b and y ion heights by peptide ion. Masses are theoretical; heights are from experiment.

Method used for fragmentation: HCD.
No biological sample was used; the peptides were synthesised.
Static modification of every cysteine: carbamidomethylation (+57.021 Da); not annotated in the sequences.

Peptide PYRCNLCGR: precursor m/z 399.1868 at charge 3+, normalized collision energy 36
(175.12,290) [y_1]
(196.59,10) [y_3^2]
(232.14,310) [y_2]
(261.12,70) [b_2]
(289.13,70) [b_4^2]
(346.15,50) [b_5^2]
(392.17,719) [y_3]
(417.22,70) [b_3]
(468.22,210) [y_7^2]
(505.26,260) [y_4]
(549.75,999) [y_8^2]
(577.26,80) [b_4]
(619.30,150) [y_5]
(691.30,220) [b_5]
(779.33,420) [y_6]

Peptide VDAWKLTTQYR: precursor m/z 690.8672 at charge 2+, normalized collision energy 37
(175.12,170) [y_1]
(215.10,430) [b_2]
(286.14,280) [b_3]
(338.18,50) [y_2]
(455.26,90) [y_7^2]
(466.24,60) [y_3]
(472.22,40) [b_4]
(548.30,20) [y_8^2]
(567.29,140) [y_4]
(583.82,20) [y_9^2]
(641.33,20) [y_10^2]
(668.34,589) [y_5]
(713.40,30) [b_6]
(781.42,999) [y_6]
(909.52,639) [y_7]
(1095.59,110) [y_8]
(1166.63,60) [y_9]
(1281.66,20) [y_10]

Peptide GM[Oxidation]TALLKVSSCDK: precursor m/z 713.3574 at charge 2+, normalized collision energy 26
(596.23,666) [y_5]
(611.33,666) [y_11^2]
(695.30,999) [y_6]
(823.40,999) [y_7]
(936.48,999) [y_8]
(1049.57,666) [y_9]

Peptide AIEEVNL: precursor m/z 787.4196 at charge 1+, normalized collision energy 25
(185.13,150) [b_2]
(246.14,120) [y_2]
(314.17,180) [b_3]
(345.21,130) [y_3]
(443.21,999) [b_4]
(474.26,70) [y_4]
(542.28,629) [b_5]
(603.30,80) [y_5]
(656.33,180) [b_6]

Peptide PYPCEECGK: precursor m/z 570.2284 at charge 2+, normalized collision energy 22
(261.12,480) [b_2]
(440.17,559) [y_7^2]
(521.70,90) [y_8^2]
(782.28,20) [y_6]
(879.33,999) [y_7]
(1042.40,20) [y_8]